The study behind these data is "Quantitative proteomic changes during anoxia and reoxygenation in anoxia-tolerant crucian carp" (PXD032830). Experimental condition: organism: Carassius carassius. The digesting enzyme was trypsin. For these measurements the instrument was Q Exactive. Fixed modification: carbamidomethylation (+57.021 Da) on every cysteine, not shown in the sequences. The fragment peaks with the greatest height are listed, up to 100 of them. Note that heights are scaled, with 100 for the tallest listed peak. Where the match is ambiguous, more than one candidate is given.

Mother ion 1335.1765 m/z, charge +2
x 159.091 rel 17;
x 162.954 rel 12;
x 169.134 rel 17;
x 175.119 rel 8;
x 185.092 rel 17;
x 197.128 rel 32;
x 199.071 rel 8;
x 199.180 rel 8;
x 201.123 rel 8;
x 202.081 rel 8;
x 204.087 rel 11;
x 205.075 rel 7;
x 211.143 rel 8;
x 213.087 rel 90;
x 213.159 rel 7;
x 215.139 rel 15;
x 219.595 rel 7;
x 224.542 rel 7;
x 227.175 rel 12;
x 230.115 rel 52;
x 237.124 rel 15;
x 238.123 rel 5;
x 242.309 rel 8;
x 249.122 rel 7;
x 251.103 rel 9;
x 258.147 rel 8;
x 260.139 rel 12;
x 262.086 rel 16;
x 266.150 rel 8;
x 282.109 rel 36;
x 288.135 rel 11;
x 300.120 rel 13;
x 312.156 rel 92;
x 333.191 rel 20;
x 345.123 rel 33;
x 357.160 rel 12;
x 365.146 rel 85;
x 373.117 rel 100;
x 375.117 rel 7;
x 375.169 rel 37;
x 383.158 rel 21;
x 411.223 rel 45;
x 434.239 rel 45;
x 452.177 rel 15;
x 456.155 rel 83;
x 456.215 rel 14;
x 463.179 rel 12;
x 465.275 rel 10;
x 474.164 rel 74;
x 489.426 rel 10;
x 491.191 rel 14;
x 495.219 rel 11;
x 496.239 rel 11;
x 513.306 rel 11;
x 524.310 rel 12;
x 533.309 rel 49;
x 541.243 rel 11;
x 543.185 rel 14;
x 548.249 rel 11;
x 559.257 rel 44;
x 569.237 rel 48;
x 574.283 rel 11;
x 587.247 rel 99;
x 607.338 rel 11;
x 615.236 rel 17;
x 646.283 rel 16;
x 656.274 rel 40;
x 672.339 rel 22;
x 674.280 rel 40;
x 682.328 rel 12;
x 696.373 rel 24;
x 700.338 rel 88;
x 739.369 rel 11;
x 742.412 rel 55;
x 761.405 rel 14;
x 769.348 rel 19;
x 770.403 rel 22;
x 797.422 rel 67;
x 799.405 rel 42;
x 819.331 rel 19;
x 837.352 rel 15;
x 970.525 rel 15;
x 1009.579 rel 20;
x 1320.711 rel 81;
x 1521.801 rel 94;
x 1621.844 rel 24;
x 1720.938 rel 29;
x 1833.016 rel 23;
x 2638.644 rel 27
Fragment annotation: imm. W 159.091 | b2 251.103 | internal-SPD-H2O 282.109 | internal-SPD 300.120 | internal-PVD 312.156 | y2 333.191 | internal-CTL-H2O 357.160 | internal-PDC 373.117 | internal-CTL 375.169 | internal-PVDV 411.223 | y3 434.239 | b4 463.179 | internal-PDCT 474.164 | internal-PVDVL 524.310 | y4 533.309 | internal-PDCTL 587.247 | y5 696.373 | internal-PDCTLI 700.338 | y13^2+ 761.405 | y6 797.422 | b7-H2O 819.331 | b7 837.352 | y8 1009.579 | y11 1320.711 | y13 1521.801 | y16 1833.016
Likeliest peptide: YSPDCTLIVVSNPVDVLTYVTWK (99%)
Elemental formula: C123H189N27O37S; Error: -2.8 ppm; Bond coverage: 11 of 22; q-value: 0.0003; Residues whose order the peaks leave open: Y1-S2, P3-D4, C5-L7, I8-V10, S11-N12, P13-D15, V16-L17, W22-K23